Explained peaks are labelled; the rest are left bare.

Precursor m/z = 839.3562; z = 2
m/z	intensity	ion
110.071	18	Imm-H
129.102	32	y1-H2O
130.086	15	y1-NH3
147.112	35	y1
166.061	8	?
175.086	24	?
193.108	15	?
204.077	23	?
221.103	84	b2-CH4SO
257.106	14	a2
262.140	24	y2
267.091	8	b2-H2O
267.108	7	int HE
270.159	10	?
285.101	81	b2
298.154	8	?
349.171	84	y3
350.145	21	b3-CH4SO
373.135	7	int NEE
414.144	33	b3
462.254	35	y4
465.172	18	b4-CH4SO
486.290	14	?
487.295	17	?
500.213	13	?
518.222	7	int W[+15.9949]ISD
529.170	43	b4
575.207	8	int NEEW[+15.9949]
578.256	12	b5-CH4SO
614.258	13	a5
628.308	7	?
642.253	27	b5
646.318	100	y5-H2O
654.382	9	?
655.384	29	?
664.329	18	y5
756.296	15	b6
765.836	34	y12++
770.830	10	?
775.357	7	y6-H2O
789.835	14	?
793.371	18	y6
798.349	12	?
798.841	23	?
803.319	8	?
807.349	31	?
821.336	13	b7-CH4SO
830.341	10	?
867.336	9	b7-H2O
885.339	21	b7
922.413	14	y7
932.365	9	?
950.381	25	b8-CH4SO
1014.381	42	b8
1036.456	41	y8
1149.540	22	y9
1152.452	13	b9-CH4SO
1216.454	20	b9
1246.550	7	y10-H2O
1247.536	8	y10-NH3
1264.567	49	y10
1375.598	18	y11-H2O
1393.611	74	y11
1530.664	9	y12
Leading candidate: M[+15.9949]HEDINEEW[+15.9949]ISDK (probable, 90%)
Modifications: oxidation on M1 and oxidation on W9 | Precursor error: -0.6 ppm | Share of listed intensity explained: 80% | Backbone bonds with an ion: 12 of 12 | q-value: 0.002 | Measured neutral mass: 1676.698 Da | Order taken from the database: none

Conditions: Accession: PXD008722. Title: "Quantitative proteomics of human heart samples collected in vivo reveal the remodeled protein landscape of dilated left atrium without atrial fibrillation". The specimen is from Homo sapiens. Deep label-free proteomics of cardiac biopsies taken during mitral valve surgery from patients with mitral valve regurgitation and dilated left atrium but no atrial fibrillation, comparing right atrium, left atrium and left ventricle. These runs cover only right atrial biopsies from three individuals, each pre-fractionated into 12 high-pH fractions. Experimental condition: material: right atrium biopsy; clinical group: mitral valve regurgitation; fraction: 12. Proteolysis: trypsin. MS/MS on Q Exactive, fragmentation by HCD.